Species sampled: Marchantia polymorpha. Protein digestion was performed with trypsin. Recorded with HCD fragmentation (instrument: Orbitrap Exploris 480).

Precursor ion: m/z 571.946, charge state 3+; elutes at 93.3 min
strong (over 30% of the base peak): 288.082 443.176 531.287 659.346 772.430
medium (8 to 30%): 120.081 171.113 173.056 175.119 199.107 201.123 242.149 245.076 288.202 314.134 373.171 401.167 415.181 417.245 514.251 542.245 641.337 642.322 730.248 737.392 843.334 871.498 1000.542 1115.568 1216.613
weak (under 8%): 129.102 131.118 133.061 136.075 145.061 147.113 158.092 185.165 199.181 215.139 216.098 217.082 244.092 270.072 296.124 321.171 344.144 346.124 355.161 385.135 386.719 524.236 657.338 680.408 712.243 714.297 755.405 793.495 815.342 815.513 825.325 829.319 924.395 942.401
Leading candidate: N[Deamidated]GDIPTDEVLQNEIR, probability 98%
PTMs: deamidation on N1; Formula: C71H116N20O29; Monoisotopic mass: 1712.8217 Da; Bond coverage: 13 of 14; Protein: DEK-C domain-containing protein (AXG93_2958s1190, A0A176VFR9); Residues: 621-635; Stretches of unproven order: N1-G2
Labelled peaks:
mz,ion
772.430,y6
659.346,y5
288.082,b3
531.287,y4
443.176,internal-PTDE
288.202,y2
175.119,y1
314.134,internal-PTD
642.322,y5-NH3
373.171,a4
843.334,b8
1115.568,y9
542.245,internal-PTDEV
171.113,internal-PT-CO
871.498,y7
401.167,b4
173.056,b2
199.107,internal-PT
1216.613,y10
641.337,y5-H2O
417.245,y3
245.076,internal-DE
1000.542,y8
242.149,internal-LQ
321.171,y5-H2O^2
942.401,b9
145.061,a2
296.124,internal-PTD-H2O
346.124,internal-TDE
217.082,internal-TD
825.325,b8-H2O
244.092,internal-NE
657.338,y11^2
344.144,internal-DEV
270.072,b3-H2O
158.092,y1-NH3
815.342,a8
216.098,internal-NE-CO
386.719,y6^2
924.395,b9-H2O
755.405,y6-NH3
714.297,b7